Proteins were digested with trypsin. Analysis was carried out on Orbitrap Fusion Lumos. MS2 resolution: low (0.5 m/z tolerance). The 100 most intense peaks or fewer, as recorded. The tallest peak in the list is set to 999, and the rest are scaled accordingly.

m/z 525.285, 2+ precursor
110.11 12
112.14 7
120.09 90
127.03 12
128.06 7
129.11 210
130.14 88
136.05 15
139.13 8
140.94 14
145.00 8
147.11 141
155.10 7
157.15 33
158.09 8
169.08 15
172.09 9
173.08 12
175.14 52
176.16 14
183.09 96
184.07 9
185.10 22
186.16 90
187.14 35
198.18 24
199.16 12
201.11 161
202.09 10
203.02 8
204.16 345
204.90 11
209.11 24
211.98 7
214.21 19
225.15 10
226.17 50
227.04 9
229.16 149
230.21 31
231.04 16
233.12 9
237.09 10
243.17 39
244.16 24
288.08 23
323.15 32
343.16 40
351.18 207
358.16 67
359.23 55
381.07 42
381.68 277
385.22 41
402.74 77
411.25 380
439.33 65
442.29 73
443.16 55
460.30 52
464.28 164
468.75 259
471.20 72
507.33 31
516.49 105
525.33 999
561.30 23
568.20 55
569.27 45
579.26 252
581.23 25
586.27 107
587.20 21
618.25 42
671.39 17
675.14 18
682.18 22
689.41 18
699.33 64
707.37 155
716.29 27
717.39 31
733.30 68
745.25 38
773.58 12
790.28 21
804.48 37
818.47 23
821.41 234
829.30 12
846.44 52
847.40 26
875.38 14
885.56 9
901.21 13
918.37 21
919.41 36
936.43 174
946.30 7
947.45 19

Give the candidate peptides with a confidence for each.
LDNKDLFGK
Conf.: 0.99
Lower-ranked matches: none close

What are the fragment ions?
147.11: y1, 204.16: y2, 351.18: y3, 464.28: y4, 579.26: y5, 707.37: y6, 821.41: y7, 411.25: y7^2, 936.43: y8, 468.75: y8^2, 229.16: b2, 343.16: b3, 471.20: b4, 586.27: b5, 699.33: b6, 846.44: b7, 129.11: y1-H2O, 186.16: y2-H2O, 561.30: y5-H2O, 689.41: y6-H2O, 918.37: y8-H2O, 919.41: y8-NH3, 568.20: b5-H2O, 829.30: b7-NH3, 201.11: a2, 671.39: a6, 818.47: a7, 516.49: precursor-H2O^2, 120.09: immonium F, 587.20: b5 isotope, 847.40: b7 isotope